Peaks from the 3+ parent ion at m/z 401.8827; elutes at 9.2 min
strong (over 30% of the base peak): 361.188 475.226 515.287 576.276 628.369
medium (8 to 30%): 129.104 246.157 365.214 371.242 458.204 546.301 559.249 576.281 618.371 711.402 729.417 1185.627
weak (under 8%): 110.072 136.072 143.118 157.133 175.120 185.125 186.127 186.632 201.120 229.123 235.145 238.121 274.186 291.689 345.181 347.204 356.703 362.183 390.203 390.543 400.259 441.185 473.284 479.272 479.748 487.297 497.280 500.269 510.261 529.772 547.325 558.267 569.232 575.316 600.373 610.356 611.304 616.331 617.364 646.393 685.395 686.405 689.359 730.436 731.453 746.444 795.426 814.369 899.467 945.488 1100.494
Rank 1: KTGLDITNDAR
P(correct): 0.99
PTMs: none
Calculated monoisotopic mass: 1202.6255 Da
Matched intensity: 72%
Observed mass: 1202.626 Da
Peak annotations: y4 = 475.226, b5 = 515.287, y5 = 576.276, b6 = 628.369, y3 = 361.188, y2 = 246.157, b7-H2O = 711.402, y4-NH3 = 458.204, b7^2 = 365.214, y5-NH3 = 559.249, b7 = 729.417, b4 = 400.259, y1 = 175.120, a6 = 600.373, b5-H2O = 497.280, b6-H2O = 610.356, y6 = 689.359, y4^2 = 238.121, y10-NH3^2 = 529.772, y5-H2O = 558.267, y6^2 = 345.181, b9^2 = 479.748, b7-NH3^2 = 356.703, y8-H2O = 899.467

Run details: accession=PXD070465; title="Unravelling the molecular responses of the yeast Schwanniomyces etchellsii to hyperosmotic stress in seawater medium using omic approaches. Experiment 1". Digestion: trypsin. What were the spectra measured on? TripleTOF 6600+.